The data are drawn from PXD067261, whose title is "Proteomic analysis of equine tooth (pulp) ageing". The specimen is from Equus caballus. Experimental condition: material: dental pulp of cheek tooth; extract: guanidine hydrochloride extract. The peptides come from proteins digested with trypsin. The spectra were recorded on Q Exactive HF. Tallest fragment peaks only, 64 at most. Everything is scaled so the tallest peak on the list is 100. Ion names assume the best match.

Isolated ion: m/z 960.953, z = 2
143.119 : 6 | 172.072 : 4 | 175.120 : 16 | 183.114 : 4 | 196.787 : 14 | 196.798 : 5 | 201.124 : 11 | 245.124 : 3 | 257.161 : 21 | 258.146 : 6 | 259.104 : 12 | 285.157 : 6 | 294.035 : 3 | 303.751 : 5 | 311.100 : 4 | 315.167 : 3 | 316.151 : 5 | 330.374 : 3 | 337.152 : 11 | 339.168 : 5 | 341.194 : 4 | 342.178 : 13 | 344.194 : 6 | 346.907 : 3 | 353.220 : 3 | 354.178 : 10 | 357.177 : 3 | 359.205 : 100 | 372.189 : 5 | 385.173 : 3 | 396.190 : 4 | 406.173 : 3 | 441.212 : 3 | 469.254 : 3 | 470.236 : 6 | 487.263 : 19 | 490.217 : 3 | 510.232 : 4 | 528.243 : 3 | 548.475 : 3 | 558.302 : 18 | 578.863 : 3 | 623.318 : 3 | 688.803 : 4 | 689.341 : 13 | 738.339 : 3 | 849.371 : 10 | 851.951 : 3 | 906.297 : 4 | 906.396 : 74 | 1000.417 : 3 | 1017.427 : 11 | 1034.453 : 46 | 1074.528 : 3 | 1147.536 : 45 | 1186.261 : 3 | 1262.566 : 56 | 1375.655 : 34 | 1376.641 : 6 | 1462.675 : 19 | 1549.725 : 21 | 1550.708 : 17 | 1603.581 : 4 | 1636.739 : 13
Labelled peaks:
y1	175.120
y3	359.205
y4	487.263
y5	558.302
y6	689.341
y7	849.371
y8	906.396
y9	1034.453
y10	1147.536
y11	1262.566
y12	1375.655
y13	1462.675
y14	1549.725
y15	1636.739
b3	172.072
b4	285.157
b5	372.189
y2-NH3	245.124
y3-H2O	341.194
y3-NH3	342.178
y4-H2O	469.254
y4-NH3	470.236
y9-NH3	1017.427
b5-H2O	354.178
b6-H2O	441.212
b7-H2O	528.243
a4	257.161
a5	344.194
int LS-H2O	183.114
int LS	201.124
int GLS	258.146
int GGLS	315.167
int SLD	316.151
int DLQ	357.177
Candidates, best first:
  GGGLSSSLDLQGC(cam)MAQPSR - 0.99
Modifications: carbamidomethylation on C13
Elemental formula: C76H129N25O29S2
Explained intensity: 80%
Backbone bonds with an ion: 15 of 18
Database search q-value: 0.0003
Neutral mass: 1919.891 Da